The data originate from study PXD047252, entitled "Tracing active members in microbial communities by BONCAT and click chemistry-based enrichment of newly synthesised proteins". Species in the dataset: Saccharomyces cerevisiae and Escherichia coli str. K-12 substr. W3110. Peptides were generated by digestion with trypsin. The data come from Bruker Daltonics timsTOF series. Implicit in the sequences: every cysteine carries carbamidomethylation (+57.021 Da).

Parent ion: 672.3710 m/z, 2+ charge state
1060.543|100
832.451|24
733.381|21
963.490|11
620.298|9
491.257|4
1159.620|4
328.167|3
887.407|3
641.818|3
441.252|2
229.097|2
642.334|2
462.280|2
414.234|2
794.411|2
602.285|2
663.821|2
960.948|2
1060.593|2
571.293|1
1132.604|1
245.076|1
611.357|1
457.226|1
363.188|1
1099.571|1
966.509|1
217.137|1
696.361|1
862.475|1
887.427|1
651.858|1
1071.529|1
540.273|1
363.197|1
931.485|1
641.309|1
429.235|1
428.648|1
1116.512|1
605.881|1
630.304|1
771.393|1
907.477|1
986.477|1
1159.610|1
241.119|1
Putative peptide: ALVPMVIEQTSR
Assignment confidence: firm
Next best: -
Modifications: none | Chemical formula: C58H102N16O18S | Precursor error: -0.3 ppm | Intensity explained: 77% | Cleavages seen: 8 of 11 | Species: Escherichia coli | Peptide ends: one end was not made by the enzyme | Residues whose order the peaks leave open: A1-L2, T10-R12
Assigned peaks: 363.197 = y3+, 491.257 = y4+, 620.298 = y5+, 733.381 = y6+, 832.451 = y7+, 963.490 = y8+, 1060.543 = y9+, 1159.610 = y10+, 611.357 = b6+, 602.285 = y5-H2O+, 328.167 = int. VPM, 441.252 = int. LVPM